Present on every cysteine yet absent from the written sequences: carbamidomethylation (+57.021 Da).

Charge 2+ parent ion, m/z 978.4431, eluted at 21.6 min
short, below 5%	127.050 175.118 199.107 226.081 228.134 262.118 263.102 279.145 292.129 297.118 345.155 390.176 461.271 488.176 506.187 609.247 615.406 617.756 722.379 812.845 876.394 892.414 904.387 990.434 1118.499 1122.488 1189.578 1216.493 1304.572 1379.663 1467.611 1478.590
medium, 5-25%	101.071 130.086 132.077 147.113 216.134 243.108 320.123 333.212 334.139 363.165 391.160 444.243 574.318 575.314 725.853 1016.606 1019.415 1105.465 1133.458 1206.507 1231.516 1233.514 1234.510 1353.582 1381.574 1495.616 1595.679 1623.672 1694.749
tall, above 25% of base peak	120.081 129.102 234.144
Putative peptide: GDFADAGNRDNTFNQVSK
Probability correct: 99%
Competing matches: n/a
Modifications: none; Molecular formula: C81H122N26O31; Precursor mass error: -2.7 ppm; Matched intensity: 83%; Bond coverage: 14 of 17; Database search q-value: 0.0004; Species: Equus caballus; Order not fixed by the main ion series: G1-D2, G7-R9
Peaks accounted for:
- imm. Q, 101.07
- imm. F, 120.08
- y1-H2O+, 129.10
- y1-NH3+, 130.09
- y1+, 147.11
- y2-H2O+, 216.13
- internal QV, 228.13
- y2+, 234.14
- internal NQ, 243.11
- internal FN, 262.12
- internal DF, 263.10
- a3+, 292.13
- b3+, 320.12
- y3+, 333.21
- internal DFA, 334.14
- a4+, 363.17
- internal FNQ, 390.18
- b4+, 391.16
- y4-NH3+, 444.24
- y4+, 461.27
- b5-H2O+, 488.18
- b5+, 506.19
- y5+, 575.31
- b12-NH3++, 609.25
- b12++, 617.76
- y6+, 722.38
- y13++, 725.85
- a9+, 876.39
- y16++, 892.41
- b9+, 904.39
- b10+, 1019.42
- a11+, 1105.47
- b11+, 1133.46
- a12+, 1206.51
- b12-H2O+, 1216.49
- b12+, 1234.51
- a13+, 1353.58
- y12+, 1379.66
- b13+, 1381.57
- b14-NH3+, 1478.59
- b14+, 1495.62
- a15+, 1595.68
- b15+, 1623.67

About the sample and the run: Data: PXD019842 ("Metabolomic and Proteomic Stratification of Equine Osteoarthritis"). Organism(s): Equus caballus. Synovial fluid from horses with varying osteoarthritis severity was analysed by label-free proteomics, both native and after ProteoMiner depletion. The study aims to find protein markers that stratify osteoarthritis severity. Recorded for this sample: material: synovial fluid; extract: ProteoMiner depleted. The peptides result from digestion with trypsin. Mass spectrometer used: Q Exactive.